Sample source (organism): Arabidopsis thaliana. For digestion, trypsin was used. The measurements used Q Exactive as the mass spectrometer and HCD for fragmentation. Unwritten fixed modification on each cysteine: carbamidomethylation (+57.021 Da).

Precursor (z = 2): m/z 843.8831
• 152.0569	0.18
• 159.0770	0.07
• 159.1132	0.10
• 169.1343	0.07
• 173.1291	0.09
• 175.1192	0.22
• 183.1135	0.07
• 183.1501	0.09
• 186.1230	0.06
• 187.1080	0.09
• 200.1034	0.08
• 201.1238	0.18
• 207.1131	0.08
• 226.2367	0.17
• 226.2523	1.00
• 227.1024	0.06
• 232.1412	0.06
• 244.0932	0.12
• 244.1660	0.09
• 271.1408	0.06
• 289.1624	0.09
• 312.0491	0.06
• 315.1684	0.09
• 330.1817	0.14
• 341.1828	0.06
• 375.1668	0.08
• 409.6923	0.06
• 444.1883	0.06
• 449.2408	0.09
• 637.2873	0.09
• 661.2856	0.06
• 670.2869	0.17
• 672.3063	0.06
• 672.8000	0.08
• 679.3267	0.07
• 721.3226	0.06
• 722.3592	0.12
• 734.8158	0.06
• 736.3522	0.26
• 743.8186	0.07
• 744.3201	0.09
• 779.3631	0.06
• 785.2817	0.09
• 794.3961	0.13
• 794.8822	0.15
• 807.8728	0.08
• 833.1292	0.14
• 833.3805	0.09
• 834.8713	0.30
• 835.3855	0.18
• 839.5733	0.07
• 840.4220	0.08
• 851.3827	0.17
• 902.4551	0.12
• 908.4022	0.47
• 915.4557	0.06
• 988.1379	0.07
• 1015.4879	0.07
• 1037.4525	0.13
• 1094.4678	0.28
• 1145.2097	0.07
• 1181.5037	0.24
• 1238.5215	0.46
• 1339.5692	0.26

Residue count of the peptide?
Number of residues: 16.

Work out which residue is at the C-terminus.
That is arginine (R).

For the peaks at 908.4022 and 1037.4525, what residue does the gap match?
Peak-to-peak difference 129.0503; matches glutamate (E), residue mass 129.0426.

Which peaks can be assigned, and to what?
159.08 [internal TG], 173.13 [a2], 175.12 [y1], 183.11 [b2-H2O], 201.12 [b2], 244.09 [internal GEG], 289.16 [y2], 330.18 [b3-H2O], 449.24 [b4], 661.29 [y13-H2O++], 670.29 [y13++], 679.33 [y5], 734.82 [y14-H2O++], 736.35 [y6], 743.82 [y14++], 744.32 [y14++ M+1], 779.36 [b8], 834.87 [p-H2O++], 851.38 [y7], 908.40 [y8], 1037.45 [y9], 1094.47 [y10], 1181.50 [y11], 1238.52 [y12], 1339.57 [y13]

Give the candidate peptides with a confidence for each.
LSFTGSGEGN[+0.9840]GGFWNR
Match probability: 99%

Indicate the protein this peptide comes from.
Thioredoxin reductase 2 (NTR2, Q39242), residues 177 to 192 (shared; other genes: 5).

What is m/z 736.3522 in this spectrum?
Ion y6 is the peak at m/z 736.3522: the last 6 residues (GGFWNR), charge 1+.

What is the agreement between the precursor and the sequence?
Computed m/z 843.8790, giving +4.9 ppm error.